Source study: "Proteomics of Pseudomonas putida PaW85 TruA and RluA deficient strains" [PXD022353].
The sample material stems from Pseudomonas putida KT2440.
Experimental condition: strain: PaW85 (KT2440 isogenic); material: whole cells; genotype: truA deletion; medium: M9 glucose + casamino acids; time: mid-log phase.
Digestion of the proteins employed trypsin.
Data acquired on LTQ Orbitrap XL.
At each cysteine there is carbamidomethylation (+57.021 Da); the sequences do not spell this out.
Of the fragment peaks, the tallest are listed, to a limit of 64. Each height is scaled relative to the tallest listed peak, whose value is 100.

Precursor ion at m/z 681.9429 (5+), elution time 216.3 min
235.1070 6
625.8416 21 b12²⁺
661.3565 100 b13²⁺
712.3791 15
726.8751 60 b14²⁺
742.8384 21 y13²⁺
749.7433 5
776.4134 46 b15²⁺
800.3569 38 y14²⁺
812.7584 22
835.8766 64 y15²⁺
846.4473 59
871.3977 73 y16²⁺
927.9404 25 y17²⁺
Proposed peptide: TKLASHGLDLVDAMVIAADSTASDEKVAEYER (90%)
Modifications: none
Calculated mass: 3404.6770 Da
Precursor mass error: +0.3 ppm
Intensity explained: 81%
Backbone bonds with an ion: 8 of 31
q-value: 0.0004
Source protein: Dihydroxy-acid dehydratase (ilvD, Q88CQ2)
Residues: 153-184
Taxon: Pseudomonas putida
Measured neutral mass: 3404.678 Da
Order taken from the database: T1-D12, S20-R32